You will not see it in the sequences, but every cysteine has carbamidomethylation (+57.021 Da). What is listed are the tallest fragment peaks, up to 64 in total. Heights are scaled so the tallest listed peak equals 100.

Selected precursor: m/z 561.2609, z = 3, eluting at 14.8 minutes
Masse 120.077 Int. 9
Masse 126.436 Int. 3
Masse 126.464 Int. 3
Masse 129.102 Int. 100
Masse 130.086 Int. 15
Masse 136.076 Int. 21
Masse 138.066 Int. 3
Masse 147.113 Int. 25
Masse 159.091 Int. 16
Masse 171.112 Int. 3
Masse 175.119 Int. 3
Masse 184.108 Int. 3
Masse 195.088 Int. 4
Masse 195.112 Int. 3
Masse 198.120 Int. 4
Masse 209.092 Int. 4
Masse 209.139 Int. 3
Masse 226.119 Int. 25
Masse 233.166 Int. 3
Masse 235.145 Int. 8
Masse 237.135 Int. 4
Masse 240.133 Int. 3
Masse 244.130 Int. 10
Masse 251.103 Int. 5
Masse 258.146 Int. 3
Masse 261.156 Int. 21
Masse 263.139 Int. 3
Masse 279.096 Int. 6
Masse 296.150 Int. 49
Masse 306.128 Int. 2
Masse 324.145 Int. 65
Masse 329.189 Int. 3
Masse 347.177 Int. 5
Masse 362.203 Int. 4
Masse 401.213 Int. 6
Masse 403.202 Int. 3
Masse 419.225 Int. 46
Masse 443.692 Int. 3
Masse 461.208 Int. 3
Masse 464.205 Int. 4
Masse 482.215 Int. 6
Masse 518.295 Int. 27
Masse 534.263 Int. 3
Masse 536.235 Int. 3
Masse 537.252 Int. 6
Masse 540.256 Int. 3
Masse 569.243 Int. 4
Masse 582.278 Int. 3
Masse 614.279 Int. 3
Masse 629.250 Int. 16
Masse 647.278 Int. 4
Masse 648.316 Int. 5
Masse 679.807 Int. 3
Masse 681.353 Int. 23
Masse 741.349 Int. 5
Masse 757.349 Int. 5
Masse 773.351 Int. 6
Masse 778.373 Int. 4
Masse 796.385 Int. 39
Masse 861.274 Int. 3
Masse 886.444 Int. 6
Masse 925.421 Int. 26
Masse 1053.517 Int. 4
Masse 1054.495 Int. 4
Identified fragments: 147.11 y1; 261.16 y2; 362.20 y3; 419.23 y4; 518.30 y5; 681.35 y6; 796.39 y7; 925.42 y8; 1053.52 y9; 324.15 b2; 482.22 b4; 629.25 b5; 757.35 b6; 443.69 b7^2+; 129.10 y1-H2O; 130.09 y1-NH3; 244.13 y2-NH3; 401.21 y4-H2O; 778.37 y7-H2O; 464.21 b4-H2O; 306.13 b5-H2O^2+; 296.15 a2; 235.15 YV-CO internal; 240.13 KE-H2O internal; 251.10 DY-CO internal; 258.15 KE internal; 263.14 YV internal; 279.10 DY internal; 536.24 KEDY internal; 136.08 imm. Y; 159.09 imm. W
Leading candidate: HWGTM[Oxidation]KEDYVGTNK - 99%
Modified residues: oxidation on M5
Elemental formula: C73H108N20O24S
Calculated mass: 1680.7566 Da
Intensity explained: 79%
Backbone bonds with an ion: 11 of 13
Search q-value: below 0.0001
Protein match: Pathogen-related protein (SMACR_04517, A0A8S8ZL41)
Residues: 175-188
Order not shown by the fragments: H1-W2, G3-T4

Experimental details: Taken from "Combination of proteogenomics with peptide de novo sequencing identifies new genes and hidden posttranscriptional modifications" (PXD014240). In terms of species, the sample is from Sordaria macrospora. Sample details: strain: R19027 (wild type); genotype: wild type; genome: PRJNA391581; material: mycelium; time: 7 days; medium: BMM liquid medium; method: trypsin digestion, pH 8. Digest: trypsin.